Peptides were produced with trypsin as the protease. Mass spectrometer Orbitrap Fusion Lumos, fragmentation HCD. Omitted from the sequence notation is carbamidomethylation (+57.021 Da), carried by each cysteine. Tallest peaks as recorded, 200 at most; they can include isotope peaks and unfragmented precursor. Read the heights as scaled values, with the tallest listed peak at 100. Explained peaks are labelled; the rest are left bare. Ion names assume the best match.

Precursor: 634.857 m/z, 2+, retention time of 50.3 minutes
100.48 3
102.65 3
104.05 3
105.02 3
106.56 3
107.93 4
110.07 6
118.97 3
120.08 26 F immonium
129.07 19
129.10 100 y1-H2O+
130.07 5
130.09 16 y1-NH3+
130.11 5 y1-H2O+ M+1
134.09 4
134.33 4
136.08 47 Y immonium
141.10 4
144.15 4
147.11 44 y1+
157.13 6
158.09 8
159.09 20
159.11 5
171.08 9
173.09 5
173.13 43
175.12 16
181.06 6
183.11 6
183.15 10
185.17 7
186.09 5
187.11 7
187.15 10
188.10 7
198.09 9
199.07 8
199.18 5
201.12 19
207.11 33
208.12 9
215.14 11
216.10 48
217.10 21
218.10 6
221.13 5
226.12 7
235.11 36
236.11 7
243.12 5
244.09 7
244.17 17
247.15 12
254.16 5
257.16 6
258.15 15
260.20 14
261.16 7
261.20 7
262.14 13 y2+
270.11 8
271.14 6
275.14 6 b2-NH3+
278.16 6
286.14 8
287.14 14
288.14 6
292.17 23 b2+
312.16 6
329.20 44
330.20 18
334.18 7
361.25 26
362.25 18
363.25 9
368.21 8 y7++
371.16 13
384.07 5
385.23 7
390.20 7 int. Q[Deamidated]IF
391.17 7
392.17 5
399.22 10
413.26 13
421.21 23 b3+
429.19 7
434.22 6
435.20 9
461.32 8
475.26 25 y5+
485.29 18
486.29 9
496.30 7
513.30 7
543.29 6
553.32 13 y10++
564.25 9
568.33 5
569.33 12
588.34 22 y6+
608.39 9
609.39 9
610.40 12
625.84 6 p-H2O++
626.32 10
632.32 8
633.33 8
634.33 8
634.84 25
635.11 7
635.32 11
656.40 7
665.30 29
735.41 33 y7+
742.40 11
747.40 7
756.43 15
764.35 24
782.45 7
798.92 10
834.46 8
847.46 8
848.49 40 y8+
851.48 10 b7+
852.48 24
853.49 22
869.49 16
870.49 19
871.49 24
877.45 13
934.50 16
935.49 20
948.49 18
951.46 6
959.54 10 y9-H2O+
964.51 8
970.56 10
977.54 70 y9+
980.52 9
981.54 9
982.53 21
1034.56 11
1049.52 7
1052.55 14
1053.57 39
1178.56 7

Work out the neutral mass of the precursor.
That works out to 1267.699 Da: (m/z − 1.00728) × 2.

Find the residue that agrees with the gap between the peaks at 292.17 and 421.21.
The two peaks differ by 129.04; this matches glutamine (Q) with deamidation, residue mass 129.04.

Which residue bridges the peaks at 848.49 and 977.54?
The residue mass of glutamine (Q) with deamidation is 129.04, which matches the gap of 129.05.

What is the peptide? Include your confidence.
YKQ[Deamidated]IFLGGVDK
Probability: 99%

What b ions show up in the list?
b2, b3 and b7.

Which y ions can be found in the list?
y1, y2, y5, y6, y7, y8, y9 and y10.

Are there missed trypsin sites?
Missed cleavages: 1; C-terminal to K2.